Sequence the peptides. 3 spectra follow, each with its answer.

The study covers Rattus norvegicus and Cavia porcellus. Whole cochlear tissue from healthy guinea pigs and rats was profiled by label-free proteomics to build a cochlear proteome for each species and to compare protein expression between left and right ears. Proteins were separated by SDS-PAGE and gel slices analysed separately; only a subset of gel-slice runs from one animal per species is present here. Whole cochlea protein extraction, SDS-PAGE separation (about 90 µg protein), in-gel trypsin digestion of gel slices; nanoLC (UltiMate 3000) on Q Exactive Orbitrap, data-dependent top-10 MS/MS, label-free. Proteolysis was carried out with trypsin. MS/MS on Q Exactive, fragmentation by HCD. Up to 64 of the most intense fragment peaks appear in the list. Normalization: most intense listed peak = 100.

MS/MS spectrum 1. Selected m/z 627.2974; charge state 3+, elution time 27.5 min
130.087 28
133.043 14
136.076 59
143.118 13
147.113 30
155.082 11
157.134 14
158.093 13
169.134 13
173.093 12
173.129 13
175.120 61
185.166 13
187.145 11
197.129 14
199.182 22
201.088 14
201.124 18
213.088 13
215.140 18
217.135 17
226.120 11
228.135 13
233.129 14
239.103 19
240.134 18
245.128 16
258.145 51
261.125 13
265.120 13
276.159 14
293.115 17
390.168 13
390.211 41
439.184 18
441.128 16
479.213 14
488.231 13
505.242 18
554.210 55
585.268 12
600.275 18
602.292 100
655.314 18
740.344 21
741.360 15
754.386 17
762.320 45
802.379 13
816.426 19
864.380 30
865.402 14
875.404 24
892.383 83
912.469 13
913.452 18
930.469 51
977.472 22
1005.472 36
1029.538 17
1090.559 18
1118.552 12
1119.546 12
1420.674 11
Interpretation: AERDQYELLC(+57.02)PDNTR, 99%
Monoisotopic mass: 1878.8530 Da
Matched intensity: 42%
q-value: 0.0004
Protein match: Transferrin-like domain-containing protein (Tf, H0UWJ0)
Measured neutral mass: 1878.870 Da
Annotation:
130.087 28 ?
133.043 14 immonium C(cam)
136.076 59 immonium Y
143.118 13 ?
147.113 30 ?
155.082 11 ?
157.134 14 ?
158.093 13 y1-NH3
169.134 13 ?
173.093 12 a2
173.129 13 ?
175.120 61 y1
185.166 13 ?
187.145 11 ?
197.129 14 ?
199.182 22 ?
201.088 14 b2
201.124 18 ?
213.088 13 ?
215.140 18 ?
217.135 17 ?
226.120 11 ?
228.135 13 ?
233.129 14 ?
239.103 19 ?
240.134 18 ?
245.128 16 ?
258.145 51 ?
261.125 13 ?
265.120 13 ?
276.159 14 ?
293.115 17 ?
390.168 13 ?
390.211 41 y3
439.184 18 ?
441.128 16 ?
479.213 14 ?
488.231 13 ?
505.242 18 y4
554.210 55 ?
585.268 12 y5-NH3
600.275 18 b5
602.292 100 y5
655.314 18 ?
740.344 21 ?
741.360 15 ?
754.386 17 ?
762.320 45 y6
802.379 13 ?
816.426 19 ?
864.380 30 ?
865.402 14 ?
875.404 24 y7
892.383 83 b7
912.469 13 ?
913.452 18 ?
930.469 51 ?
977.472 22 a8
1005.472 36 b8
1029.538 17 ?
1090.559 18 a9
1118.552 12 b9
1119.546 12 b9 isotope
1420.674 11 ?

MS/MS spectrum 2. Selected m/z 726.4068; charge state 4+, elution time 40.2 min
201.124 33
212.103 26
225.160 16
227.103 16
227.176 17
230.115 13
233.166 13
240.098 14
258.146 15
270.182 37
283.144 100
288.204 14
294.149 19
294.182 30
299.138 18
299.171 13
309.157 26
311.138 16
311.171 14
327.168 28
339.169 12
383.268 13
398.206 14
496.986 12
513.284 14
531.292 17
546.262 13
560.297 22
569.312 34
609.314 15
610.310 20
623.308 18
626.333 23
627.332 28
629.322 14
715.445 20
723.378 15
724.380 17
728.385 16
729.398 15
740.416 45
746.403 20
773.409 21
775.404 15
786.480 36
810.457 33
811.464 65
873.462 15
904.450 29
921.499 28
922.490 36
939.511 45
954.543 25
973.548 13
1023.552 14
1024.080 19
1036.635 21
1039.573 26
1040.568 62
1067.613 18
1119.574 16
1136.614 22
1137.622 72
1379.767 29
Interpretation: TQSLVEAQPNVDKLVEDHLAVQSLIR, 90%
Monoisotopic mass: 2901.5560 Da
Matched intensity: 12%
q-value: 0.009
Protein match: 2-oxoglutarate dehydrogenase complex component E1 (OGDH, H0V0P6)
Measured neutral mass: 2901.598 Da
Annotation:
201.124 33 ?
212.103 26 b2-H2O
225.160 16 ?
227.103 16 ?
227.176 17 ?
230.115 13 b2
233.166 13 ?
240.098 14 ?
258.146 15 ?
270.182 37 ?
283.144 100 ?
288.204 14 y2
294.149 19 ?
294.182 30 ?
299.138 18 b3-H2O
299.171 13 ?
309.157 26 ?
311.138 16 ?
311.171 14 ?
327.168 28 ?
339.169 12 ?
383.268 13 ?
398.206 14 ?
496.986 12 ?
513.284 14 ?
531.292 17 ?
546.262 13 ?
560.297 22 ?
569.312 34 ?
609.314 15 ?
610.310 20 ?
623.308 18 ?
626.333 23 ?
627.332 28 ?
629.322 14 ?
715.445 20 y6
723.378 15 ?
724.380 17 ?
728.385 16 ?
729.398 15 ?
740.416 45 ?
746.403 20 ?
773.409 21 ?
775.404 15 ?
786.480 36 y7
810.457 33 ?
811.464 65 ?
873.462 15 ?
904.450 29 ?
921.499 28 ?
922.490 36 ?
939.511 45 ?
954.543 25 ?
973.548 13 ?
1023.552 14 y18^2+
1024.080 19 ?
1036.635 21 y9
1039.573 26 ?
1040.568 62 ?
1067.613 18 ?
1119.574 16 ?
1136.614 22 ?
1137.622 72 ?
1379.767 29 y12

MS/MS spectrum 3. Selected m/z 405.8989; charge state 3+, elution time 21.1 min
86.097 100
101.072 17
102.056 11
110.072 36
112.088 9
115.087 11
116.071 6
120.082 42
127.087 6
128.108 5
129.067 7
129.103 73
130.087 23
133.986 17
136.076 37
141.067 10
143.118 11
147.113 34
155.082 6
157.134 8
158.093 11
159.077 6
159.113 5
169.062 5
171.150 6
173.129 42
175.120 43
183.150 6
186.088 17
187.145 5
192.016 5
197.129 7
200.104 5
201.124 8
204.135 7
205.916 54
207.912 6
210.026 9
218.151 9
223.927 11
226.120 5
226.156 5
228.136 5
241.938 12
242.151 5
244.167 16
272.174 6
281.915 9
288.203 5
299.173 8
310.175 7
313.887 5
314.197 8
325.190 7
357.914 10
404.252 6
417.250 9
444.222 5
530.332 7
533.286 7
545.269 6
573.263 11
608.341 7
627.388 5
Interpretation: ASREEILAQAK, 95%
Monoisotopic mass: 1214.6619 Da
Matched intensity: 39%
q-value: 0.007
Measured neutral mass: 1214.675 Da
Annotation:
86.097 100 immonium L/I
101.072 17 immonium Q
102.056 11 immonium E
110.072 36 ?
112.088 9 immonium R-NH3
115.087 11 ?
116.071 6 ?
120.082 42 ?
127.087 6 ?
128.108 5 ?
129.067 7 ?
129.103 73 y1-H2O
130.087 23 y1-NH3
133.986 17 ?
136.076 37 ?
141.067 10 b2-H2O
143.118 11 ?
147.113 34 y1
155.082 6 ?
157.134 8 ?
158.093 11 b3^2+
159.077 6 b2
159.113 5 ?
169.062 5 ?
171.150 6 ?
173.129 42 ?
175.120 43 ?
183.150 6 ?
186.088 17 ?
187.145 5 ?
192.016 5 ?
197.129 7 ?
200.104 5 ?
201.124 8 y2-NH3
204.135 7 ?
205.916 54 ?
207.912 6 ?
210.026 9 ?
218.151 9 y2
223.927 11 ?
226.120 5 ?
226.156 5 ?
228.136 5 ?
241.938 12 ?
242.151 5 ?
244.167 16 ?
272.174 6 ?
281.915 9 ?
288.203 5 ?
299.173 8 ?
310.175 7 ?
313.887 5 ?
314.197 8 ?
325.190 7 ?
357.914 10 ?
404.252 6 ?
417.250 9 y4
444.222 5 b4
530.332 7 y5
533.286 7 ?
545.269 6 a5
573.263 11 b5
608.341 7 prec^2+
627.388 5 ?